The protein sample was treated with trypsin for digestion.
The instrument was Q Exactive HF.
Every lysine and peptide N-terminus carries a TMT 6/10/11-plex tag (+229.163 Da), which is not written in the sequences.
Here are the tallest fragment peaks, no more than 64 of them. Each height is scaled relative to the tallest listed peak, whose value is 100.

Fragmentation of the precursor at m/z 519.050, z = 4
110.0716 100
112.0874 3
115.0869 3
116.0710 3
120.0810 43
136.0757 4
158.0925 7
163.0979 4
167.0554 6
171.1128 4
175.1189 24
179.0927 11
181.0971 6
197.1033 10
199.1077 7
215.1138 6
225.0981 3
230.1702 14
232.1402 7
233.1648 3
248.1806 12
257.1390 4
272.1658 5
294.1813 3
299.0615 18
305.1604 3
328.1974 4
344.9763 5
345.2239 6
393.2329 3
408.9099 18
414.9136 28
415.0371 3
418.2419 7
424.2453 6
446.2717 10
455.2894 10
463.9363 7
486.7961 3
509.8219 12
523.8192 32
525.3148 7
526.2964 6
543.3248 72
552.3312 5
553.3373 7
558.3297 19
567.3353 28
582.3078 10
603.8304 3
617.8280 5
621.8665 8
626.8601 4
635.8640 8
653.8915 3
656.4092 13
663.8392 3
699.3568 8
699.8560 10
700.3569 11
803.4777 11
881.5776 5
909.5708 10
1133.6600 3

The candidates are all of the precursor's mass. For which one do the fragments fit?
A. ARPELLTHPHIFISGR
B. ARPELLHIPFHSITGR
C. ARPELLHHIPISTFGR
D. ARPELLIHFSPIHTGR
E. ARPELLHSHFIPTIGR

Answer: E

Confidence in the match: confident
Fragment matches: Imm-H (110.0716), y5 (543.3248), Imm-F (120.0810), b7^2 (523.8192), b8^2 (567.3353), y1 (175.1189), b8-H2O^2 (558.3297), whole tag (230.1702), y6 (656.4092), y7 (803.4777), b6 (909.5708), b6^2 (455.2894), internal HS-CO (197.1033), y4 (446.2717), b9^2 (635.8640), y1-NH3 (158.0925), y2 (232.1402), y5-H2O (525.3148), internal PT (199.1077), y2-NH3 (215.1138), b9^3 (424.2453), y3 (345.2239), internal PT-H2O (181.0971), y5-NH3 (526.2964), a6 (881.5776), y5^2 (272.1658), b9-H2O^2 (626.8601), y3-NH3 (328.1974), internal IG (171.1128), b8 (1133.6600), Imm-R-NH3 (112.0874), internal HS (225.0981), y7-H2O^2 (393.2329)